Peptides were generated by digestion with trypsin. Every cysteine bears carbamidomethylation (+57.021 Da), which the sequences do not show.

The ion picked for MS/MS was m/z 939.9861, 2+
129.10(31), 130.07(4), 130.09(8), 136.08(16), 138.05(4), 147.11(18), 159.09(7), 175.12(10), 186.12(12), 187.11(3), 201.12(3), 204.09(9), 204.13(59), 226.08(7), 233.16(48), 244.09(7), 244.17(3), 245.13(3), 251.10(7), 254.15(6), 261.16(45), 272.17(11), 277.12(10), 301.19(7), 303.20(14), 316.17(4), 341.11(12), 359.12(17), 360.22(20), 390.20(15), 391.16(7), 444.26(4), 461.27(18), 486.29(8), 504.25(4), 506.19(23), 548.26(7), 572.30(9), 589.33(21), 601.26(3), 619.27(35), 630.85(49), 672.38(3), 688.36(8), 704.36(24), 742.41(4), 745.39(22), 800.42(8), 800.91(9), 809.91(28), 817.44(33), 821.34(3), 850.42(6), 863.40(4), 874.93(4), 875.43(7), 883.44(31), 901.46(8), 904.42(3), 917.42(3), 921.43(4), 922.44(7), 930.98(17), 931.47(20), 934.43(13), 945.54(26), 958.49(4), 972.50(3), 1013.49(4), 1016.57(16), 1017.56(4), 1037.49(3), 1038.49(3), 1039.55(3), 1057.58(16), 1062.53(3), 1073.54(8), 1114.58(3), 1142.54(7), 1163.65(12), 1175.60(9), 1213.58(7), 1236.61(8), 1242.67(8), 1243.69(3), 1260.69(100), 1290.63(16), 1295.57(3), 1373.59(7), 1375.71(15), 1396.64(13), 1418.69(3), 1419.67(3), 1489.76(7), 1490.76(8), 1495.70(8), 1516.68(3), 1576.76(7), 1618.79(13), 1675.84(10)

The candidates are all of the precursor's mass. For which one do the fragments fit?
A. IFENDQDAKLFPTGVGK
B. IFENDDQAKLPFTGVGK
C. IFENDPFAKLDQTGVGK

C, that is, IFENDPFAKLDQTGVGK. Matched b and y ion counts: 21 for A, 21 for B and 32 for C.

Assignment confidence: near certain, 99%
Fragment assignments:
m/z 1260.69: y12+
m/z 204.13: y2+
m/z 630.85: y12++
m/z 233.16: a2+
m/z 261.16: b2+
m/z 619.27: b5+
m/z 817.44: y8+
m/z 129.10: y1-H2O+
m/z 883.44: y16++
m/z 809.91: y15++
m/z 945.54: y9+
m/z 704.36: y7+
m/z 506.19: FEND internal
m/z 745.39: y14++
m/z 589.33: y6+
m/z 931.47: p-NH3++
m/z 360.22: y4+
m/z 461.27: y5+
m/z 147.11: y1+
m/z 359.12: END internal
m/z 930.98: p-H2O++
m/z 1290.63: b11+
m/z 1016.57: y10+
m/z 390.20: b3+
m/z 1375.71: y13+
m/z 303.20: y3+
m/z 1618.79: y15+
m/z 934.43: b8+
m/z 1163.65: y11+
m/z 186.12: y2-H2O+
m/z 341.11: END-H2O internal
m/z 277.12: FE internal
m/z 1675.84: b15+
m/z 572.30: y6-NH3+
m/z 800.91: y15-H2O++
m/z 1175.60: b10+
m/z 130.09: y1-NH3+
m/z 1490.76: y14+ isotope
m/z 1242.67: y12-H2O+
m/z 688.36: y13++
m/z 800.42: y8-NH3+
m/z 1489.76: y14+
m/z 875.43: y16-NH3++ isotope
m/z 391.16: FEN internal
m/z 244.09: EN internal
m/z 1576.76: b14+
m/z 226.08: EN-H2O internal
m/z 863.40: b7+
m/z 874.93: y16-NH3++
m/z 504.25: b4+
m/z 444.26: PFAK internal
m/z 316.17: PFA internal
m/z 672.38: PFAKLD internal
m/z 1062.53: b9+
m/z 601.26: b5-H2O+
m/z 245.13: PF internal
m/z 187.11: y2-NH3+
m/z 1418.69: b12+